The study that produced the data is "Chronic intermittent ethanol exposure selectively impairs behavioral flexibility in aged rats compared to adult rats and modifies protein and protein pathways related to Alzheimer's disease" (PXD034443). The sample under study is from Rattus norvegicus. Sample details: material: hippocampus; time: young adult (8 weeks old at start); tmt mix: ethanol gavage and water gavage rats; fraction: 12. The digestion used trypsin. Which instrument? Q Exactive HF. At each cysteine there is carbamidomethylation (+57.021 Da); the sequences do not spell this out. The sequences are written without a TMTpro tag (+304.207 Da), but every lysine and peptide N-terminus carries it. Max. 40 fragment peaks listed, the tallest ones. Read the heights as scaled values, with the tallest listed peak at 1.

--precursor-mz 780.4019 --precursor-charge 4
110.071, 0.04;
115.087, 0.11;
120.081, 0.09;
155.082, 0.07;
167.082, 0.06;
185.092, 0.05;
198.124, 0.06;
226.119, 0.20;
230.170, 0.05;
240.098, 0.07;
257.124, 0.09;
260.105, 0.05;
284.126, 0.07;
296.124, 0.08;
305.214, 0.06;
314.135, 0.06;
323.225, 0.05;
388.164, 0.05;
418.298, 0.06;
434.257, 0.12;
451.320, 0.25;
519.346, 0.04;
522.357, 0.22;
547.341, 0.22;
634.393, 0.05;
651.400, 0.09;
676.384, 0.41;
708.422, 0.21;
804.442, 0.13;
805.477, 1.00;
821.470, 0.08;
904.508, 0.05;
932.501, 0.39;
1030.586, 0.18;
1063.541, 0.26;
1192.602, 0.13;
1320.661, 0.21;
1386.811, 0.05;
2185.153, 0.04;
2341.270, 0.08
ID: ELEQQMQQILDDPSEPQPGEAK
Confidence: very high, 99%
Elemental formula: C121[13C]14H218N30[15N]4O47S; Monoisotopic mass: 3117.5785 Da; Mass error: -0.0 ppm; Matched intensity: 80%; Cleavages seen: 12 of 21; Protein: Carnitine O-palmitoyltransferase 1, liver isoform (Cpt1a, P32198); Location: 358-379; Measured neutral mass: 3117.578 Da
Fragment matches:
155.082	int PG
167.082	int PS-18
185.092	int PS
198.124	int PQ-28
226.119	int PQ
257.124	int QQ
260.105	int QM
284.126	int PGE
296.124	int PSE-18
305.214	tag ion
314.135	int PSE
388.164	int QQM
434.257	b1
451.320	y1
519.346	a2
522.357	y2
547.341	b2
651.400	y3
676.384	b3
708.422	y4
804.442	b4
805.477	y5
904.508	a5
932.501	b5
1030.586	y7
1063.541	b6